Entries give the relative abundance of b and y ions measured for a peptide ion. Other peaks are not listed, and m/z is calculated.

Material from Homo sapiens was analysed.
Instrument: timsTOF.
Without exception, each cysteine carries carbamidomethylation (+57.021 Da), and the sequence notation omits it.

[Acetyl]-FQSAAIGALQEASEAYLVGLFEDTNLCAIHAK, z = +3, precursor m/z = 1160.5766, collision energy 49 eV
[318.14, 52] b2, [355.21, 48] y3, [476.21, 60] b4, [547.25, 94] b5, [660.34, 61] b6,
[699.36, 34] y6, [717.36, 26] b7, [788.39, 42] b8, [901.48, 18] b9, [926.49, 60] y8,
[1018.02, 52] y18^2+, [1027.54, 100] y9, [1161.58, 32] y21^2+, [1229.62, 43] b12, [1290.13, 24] y23^2+,
[1316.65, 29] b13, [1410.70, 51] y26^2+, [1467.24, 32] y27^2+, [1588.78, 24] y14

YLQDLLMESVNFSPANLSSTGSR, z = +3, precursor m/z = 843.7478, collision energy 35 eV
[319.17, 18] y3, [495.25, 100] y10^2+, [507.25, 19] y5, [520.24, 23] b4, [538.77, 21] y11^2+,
[594.28, 31] y6, [633.32, 32] b5, [707.37, 31] y7, [718.86, 27] y14^2+, [746.41, 11] b6,
[821.41, 23] y8, [877.45, 34] b7, [892.45, 28] y9, [989.50, 58] y10, [1006.49, 20] b8,
[1076.53, 20] y11, [1093.52, 8] b9, [1192.59, 13] b10, [1223.60, 13] y12, [1306.63, 13] b11,
[1337.64, 22] y13

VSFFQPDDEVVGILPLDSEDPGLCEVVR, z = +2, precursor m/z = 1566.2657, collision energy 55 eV
[609.30, 35] b5, [821.38, 49] b7, [929.49, 100] y8, [936.41, 30] b8, [1044.51, 42] y9,
[1164.52, 19] b10, [1173.56, 31] y10, [1260.59, 37] y11, [1263.59, 47] b11, [1375.62, 46] y12,
[1433.69, 62] b13, [1546.78, 34] b14, [1585.75, 61] y14, [1698.84, 26] y15

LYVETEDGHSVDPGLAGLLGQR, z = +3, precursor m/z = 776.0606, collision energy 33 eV
[277.15, 34] b2, [303.18, 19] y2, [360.20, 22] y3, [376.22, 22] b3, [473.28, 21] y4,
[491.30, 72] y10^2+, [505.27, 19] b4, [522.74, 37] b9^2+, [548.81, 33] y11^2+, [586.37, 13] y5,
[606.31, 40] b5, [615.79, 40] b11^2+, [643.39, 64] y6, [673.30, 34] b12^2+, [714.43, 21] y7,
[738.90, 37] y15^2+, [750.34, 35] b14^2+, [796.41, 100] y16^2+, [806.88, 27] b15^2+, [827.51, 28] y8,
[842.40, 31] b16^2+, [860.93, 28] y17^2+, [870.91, 30] b17^2+, [884.53, 30] y9, [911.46, 29] y18^2+,
[927.45, 59] b18^2+, [975.98, 21] y19^2+, [981.58, 36] y10, [983.99, 27] b19^2+, [1012.50, 32] b20^2+,
[1025.51, 80] y20^2+, [1096.61, 19] y11, [1107.05, 49] y21^2+, [1230.56, 14] b11, [1345.59, 37] b12,
[1499.66, 16] b14

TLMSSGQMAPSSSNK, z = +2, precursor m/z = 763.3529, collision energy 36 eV
[433.21, 40] b4, [435.22, 100] y4, [520.24, 38] b5, [522.25, 36] y5, [577.27, 40] b6,
[619.30, 67] y6, [690.34, 86] y7, [705.32, 29] b7, [821.38, 31] y8, [836.36, 44] b8,
[907.40, 52] b9, [949.44, 69] y9, [1006.46, 69] y10, [1093.49, 34] y11, [1178.52, 61] b12,
[1180.53, 18] y12, [1311.57, 23] y13

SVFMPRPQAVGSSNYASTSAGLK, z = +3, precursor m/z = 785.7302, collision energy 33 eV
[334.18, 49] b3, [475.29, 70] y5, [506.26, 34] y10^2+, [507.76, 32] b9^2+, [557.30, 74] b10^2+,
[576.34, 85] y6, [663.37, 31] y7, [671.34, 51] y14^2+, [706.85, 100] y15^2+, [718.37, 23] b6,
[729.86, 57] b14^2+, [734.40, 30] y8, [811.39, 48] b15^2+, [819.41, 69] y17^2+, [846.91, 42] b16^2+,
[897.46, 23] y18^2+, [897.47, 38] y9, [945.99, 63] y19^2+, [1011.51, 23] y20^2+, [1011.51, 38] y10,
[1014.52, 22] b9, [1085.04, 27] y21^2+, [1098.54, 26] y11, [1113.59, 18] b10, [1242.60, 35] y13,
[1257.64, 29] b12

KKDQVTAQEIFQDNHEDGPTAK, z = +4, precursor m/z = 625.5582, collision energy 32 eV
[237.14, 16] y5^2+, [257.20, 9] b2, [319.20, 10] y3, [350.70, 21] b6^2+, [372.22, 24] b3,
[386.22, 14] b7^2+, [416.25, 12] y4, [427.70, 13] y8^2+, [450.25, 12] b8^2+, [473.27, 25] y5,
[484.73, 14] y9^2+, [500.28, 10] b4, [514.77, 22] b9^2+, [542.24, 12] y10^2+, [571.31, 4] b10^2+,
[588.30, 11] y6, [599.35, 31] b5, [606.27, 10] y11^2+, [679.80, 100] y12^2+, [700.40, 9] b6,
[708.88, 11] b12^2+, [717.34, 10] y7, [736.34, 31] y13^2+, [766.39, 11] b13^2+, [771.44, 11] b7,
[800.87, 19] y14^2+, [854.40, 14] y8, [864.89, 12] y15^2+, [899.49, 18] b8, [900.41, 20] y16^2+,
[950.94, 11] y17^2+, [968.44, 11] y9, [1013.98, 14] b17^2+, [1028.54, 7] b9, [1083.47, 14] y10,
[1141.62, 6] b10, [1211.53, 12] y11, [1358.60, 15] y12